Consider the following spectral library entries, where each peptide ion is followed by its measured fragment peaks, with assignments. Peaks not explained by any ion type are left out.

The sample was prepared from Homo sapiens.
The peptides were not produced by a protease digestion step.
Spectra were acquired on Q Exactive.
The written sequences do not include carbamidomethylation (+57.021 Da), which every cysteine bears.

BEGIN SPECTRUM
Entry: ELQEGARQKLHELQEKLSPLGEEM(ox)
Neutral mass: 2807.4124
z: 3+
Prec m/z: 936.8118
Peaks
- 166.053 (9) = y(1)
- 215.139 (1) = a(2)
- 277.085 (6) = y(2)-H2O
- 295.097 (4) = y(2)
- 353.183 (2) = b(3)-H2O
- 397.209 (1) = internal-PLGE
- 481.162 (3) = y(4)
- 568.312 (1) = b(10)-H2O 2+
- 627.299 (2) = y(6)-CH4SO
- 691.294 (7) = y(6)
- 758.411 (2) = b(13)-NH3 2+
- 766.922 (2) = b(13) 2+
- 778.334 (2) = y(7)
- 830.950 (1) = b(14) 2+
- 895.470 (3) = b(15) 2+
- 1016.055 (2) = b(17) 2+
- 1153.629 (2) = b(10)
- 1276.627 (2) = y(11)
- 1290.701 (4) = b(11)
- 1322.209 (2) = b(23) 2+
- 1389.726 (1) = y(12)
- 1419.744 (6) = b(12)
- 1918.028 (8) = b(16)
- 2013.109 (7) = b(17)-H2O
- 2031.101 (10) = b(17)
- 2100.122 (10) = b(18)-H2O
- 2118.125 (15) = b(18)
- 2309.248 (4) = y(20)
- 2385.316 (4) = b(21)
- 2497.317 (3) = b(22)-NH3
- 2514.342 (13) = b(22)
- 2643.376 (27) = b(23)
- 2808.444 (100) = precursor
END SPECTRUM
Probability correct: 0.99